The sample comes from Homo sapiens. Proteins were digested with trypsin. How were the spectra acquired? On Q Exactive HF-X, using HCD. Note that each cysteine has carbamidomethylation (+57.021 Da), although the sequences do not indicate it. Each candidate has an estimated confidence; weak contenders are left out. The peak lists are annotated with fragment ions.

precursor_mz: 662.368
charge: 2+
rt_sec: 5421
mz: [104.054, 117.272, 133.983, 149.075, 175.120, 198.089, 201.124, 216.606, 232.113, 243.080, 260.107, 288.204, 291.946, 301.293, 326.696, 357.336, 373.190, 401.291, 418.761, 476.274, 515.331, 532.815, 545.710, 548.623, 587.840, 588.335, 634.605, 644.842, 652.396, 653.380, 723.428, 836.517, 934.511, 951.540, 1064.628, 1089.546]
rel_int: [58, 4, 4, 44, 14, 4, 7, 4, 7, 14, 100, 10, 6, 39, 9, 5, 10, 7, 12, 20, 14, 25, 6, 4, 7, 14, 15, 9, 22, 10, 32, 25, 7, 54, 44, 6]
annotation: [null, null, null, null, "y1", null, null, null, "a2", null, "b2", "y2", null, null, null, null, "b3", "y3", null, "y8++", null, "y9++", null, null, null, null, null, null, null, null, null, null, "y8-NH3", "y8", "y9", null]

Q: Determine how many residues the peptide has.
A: 11 residues.

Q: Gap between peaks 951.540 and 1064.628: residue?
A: The residue mass of leucine or isoleucine (L/I) is 113.084, which matches the gap of 113.088.

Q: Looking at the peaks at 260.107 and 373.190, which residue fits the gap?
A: The separation is 113.083, consistent with leucine or isoleucine (L/I) at residue mass 113.084.

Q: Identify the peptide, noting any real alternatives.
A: CVLQGHDLLLR [0.99]